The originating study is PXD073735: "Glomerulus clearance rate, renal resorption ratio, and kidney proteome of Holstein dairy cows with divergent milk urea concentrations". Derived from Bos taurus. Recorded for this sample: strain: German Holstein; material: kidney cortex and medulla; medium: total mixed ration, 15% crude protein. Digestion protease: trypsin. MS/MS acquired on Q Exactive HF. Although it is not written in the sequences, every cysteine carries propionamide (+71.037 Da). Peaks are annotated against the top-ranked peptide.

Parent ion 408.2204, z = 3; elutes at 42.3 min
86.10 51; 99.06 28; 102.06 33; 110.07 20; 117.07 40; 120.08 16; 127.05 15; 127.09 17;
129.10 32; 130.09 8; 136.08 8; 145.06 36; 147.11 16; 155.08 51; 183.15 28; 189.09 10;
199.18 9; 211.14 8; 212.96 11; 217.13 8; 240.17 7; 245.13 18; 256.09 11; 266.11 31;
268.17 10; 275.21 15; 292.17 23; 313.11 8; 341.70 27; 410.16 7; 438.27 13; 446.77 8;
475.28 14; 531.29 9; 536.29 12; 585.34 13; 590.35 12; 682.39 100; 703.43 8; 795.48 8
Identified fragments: y1 at 147.11 | y2 at 275.21 | y3 at 438.27 | y4 at 585.34 | y5 at 682.39 | y5++ at 341.70 | y6 at 795.48 | y7++ at 446.77 | y8++ at 475.28 | b2 at 145.06 | y1-H2O at 129.10 | y1-NH3 at 130.09 | b2-H2O at 127.05 | b3-H2O at 256.09 | b4-H2O at 313.11 | b5-H2O at 410.16 | a2 at 117.07 | int. GP-CO at 127.09 | int. GP at 155.08 | int. PL-CO at 183.15 | int. PL at 211.14 | int. PF-CO at 217.13 | int. PF at 245.13 | int. GPL at 268.17 | int. YK at 292.17 | int. PFYK at 536.29 | immonium L/I at 86.10 | immonium E at 102.06 | immonium F at 120.08 | immonium Y at 136.08
Shortlist:
* GSEGPLPFYKK	near certain, 99%
Mods: none | Calculated mass: 1221.6394 Da | Matched intensity: 82% | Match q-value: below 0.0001 | Species: Bos taurus | Measured neutral mass: 1221.639 Da | Order taken from the database: G1-S2